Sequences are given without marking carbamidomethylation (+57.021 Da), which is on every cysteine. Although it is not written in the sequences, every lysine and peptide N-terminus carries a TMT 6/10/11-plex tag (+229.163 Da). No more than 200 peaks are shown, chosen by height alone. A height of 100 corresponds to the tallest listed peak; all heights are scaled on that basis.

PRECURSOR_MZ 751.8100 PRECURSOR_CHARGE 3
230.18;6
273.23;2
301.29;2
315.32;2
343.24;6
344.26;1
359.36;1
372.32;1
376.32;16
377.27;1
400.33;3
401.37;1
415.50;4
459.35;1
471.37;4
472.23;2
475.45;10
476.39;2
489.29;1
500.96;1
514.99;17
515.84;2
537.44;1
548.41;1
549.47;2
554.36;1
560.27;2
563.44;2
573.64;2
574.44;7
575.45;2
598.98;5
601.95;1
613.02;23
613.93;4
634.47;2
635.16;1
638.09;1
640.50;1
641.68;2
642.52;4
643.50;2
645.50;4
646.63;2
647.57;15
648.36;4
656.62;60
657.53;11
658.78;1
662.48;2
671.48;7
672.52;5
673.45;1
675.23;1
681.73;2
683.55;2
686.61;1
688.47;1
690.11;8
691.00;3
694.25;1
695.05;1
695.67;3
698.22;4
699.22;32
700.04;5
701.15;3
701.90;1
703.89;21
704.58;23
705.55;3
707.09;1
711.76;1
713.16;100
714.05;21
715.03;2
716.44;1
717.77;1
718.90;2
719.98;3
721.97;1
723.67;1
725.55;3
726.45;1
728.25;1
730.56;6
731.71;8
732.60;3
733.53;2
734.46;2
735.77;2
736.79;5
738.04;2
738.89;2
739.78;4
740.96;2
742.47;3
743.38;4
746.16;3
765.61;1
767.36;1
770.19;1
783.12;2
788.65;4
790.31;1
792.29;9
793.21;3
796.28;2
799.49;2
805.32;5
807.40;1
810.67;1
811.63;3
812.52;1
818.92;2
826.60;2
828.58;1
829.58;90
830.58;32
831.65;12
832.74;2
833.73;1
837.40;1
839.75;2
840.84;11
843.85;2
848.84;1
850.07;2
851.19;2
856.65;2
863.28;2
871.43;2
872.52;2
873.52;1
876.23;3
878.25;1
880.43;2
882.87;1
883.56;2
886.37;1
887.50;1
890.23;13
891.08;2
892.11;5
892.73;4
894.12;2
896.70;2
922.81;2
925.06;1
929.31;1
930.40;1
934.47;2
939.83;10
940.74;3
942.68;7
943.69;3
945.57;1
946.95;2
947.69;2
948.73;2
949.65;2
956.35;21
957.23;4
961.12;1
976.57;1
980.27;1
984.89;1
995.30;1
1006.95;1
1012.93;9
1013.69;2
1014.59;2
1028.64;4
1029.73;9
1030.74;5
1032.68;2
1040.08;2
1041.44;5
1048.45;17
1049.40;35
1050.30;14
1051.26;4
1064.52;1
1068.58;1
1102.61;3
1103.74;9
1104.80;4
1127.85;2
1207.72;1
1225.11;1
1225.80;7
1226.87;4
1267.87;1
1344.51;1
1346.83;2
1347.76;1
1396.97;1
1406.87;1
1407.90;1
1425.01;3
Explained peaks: y1 at 376.32; y2 at 475.45; y3 at 574.44; y4 at 645.50; y6 at 829.58; y7 at 942.68; y8 at 1029.73; y10 at 1225.80; y11²⁺ at 792.29; y12²⁺ at 856.65; y13²⁺ at 892.11; y14²⁺ at 956.35; b1 at 343.24; b2 at 471.37; b4 at 671.48; b5 at 1028.64; b5²⁺ at 514.99; b7²⁺ at 613.02; b8²⁺ at 656.62; b9 at 1425.01; b9²⁺ at 713.16; b12²⁺ at 840.84; b13²⁺ at 890.23; b14²⁺ at 939.83; b8-H2O²⁺ at 647.57; b9-H2O²⁺ at 703.89; a1 at 315.32; y1+i at 377.27; y2+i at 476.39; y3+i at 575.45; y4+i at 646.63; y6+i at 830.58; y7+i at 943.69; y8+i at 1030.74; y10+i at 1226.87
Hits:
1) IQAEKPVSIPSAVVK | 99%
Modified residues: only the fixed ones; Elemental formula: C95[13C]12H184N21[15N]3O27; Monoisotopic mass: 2252.4076 Da; Precursor error: +0.2 ppm; Cleavages seen: 12 of 14; Protein match: Reticulon-3 (RTN3, O95197); Protein's organism: Homo sapiens; Stretches of unproven order: P6-V7, P10-S11

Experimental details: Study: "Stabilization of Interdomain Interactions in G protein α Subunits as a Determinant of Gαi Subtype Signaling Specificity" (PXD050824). Derived from Homo sapiens. Digestion protease: trypsin. Acquired on Orbitrap Fusion with CID. Fragment masses are of low resolution, good to about 0.5 m/z.